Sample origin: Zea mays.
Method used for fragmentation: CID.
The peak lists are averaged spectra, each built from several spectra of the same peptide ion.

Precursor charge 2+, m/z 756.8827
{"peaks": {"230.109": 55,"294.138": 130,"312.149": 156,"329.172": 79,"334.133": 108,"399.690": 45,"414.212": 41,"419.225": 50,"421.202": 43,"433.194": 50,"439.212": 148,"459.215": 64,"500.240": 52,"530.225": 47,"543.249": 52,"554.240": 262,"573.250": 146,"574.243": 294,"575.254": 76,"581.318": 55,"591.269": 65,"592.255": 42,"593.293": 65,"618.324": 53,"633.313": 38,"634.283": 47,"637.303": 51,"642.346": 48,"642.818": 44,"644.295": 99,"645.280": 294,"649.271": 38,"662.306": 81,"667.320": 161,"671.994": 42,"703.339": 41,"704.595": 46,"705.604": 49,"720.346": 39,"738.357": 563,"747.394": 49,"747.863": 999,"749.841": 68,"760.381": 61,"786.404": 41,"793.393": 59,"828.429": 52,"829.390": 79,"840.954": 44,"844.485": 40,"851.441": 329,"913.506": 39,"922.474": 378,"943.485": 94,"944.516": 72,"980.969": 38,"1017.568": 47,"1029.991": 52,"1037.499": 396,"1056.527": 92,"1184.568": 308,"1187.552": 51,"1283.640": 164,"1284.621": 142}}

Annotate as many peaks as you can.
[(230.109, "b2"), (312.149, "b3-NH3"), (334.133, "internal-FDA"), (421.202, "y3-H2O"), (439.212, "y3"), (459.215, "b4-NH3"), (554.240, "y4"), (574.243, "b5-NH3"), (575.254, "b5-NH3 13C"), (591.269, "b5"), (633.313, "y11-H2O^2"), (644.295, "b6-H2O"), (645.280, "b6-NH3"), (662.306, "b6"), (667.320, "y5"), (720.346, "y6-H2O"), (738.357, "y6"), (747.863, "prec-H2O^2"), (829.390, "b8-NH3"), (851.441, "y7"), (922.474, "y8"), (1037.499, "y9"), (1056.527, "b10-H2O"), (1184.568, "y10"), (1283.640, "y11")]

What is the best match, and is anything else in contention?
{"QTVFDAIALDYEK": 0.99}

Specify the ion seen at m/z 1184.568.
You are looking at y10 at m/z 1184.568, which corresponds to the last 10 residues (FDAIALDYEK), charge 1+.

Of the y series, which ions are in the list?
y3, y4, y5, y6, y7, y8, y9, y10 and y11.

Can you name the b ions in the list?
b2, b5 and b6.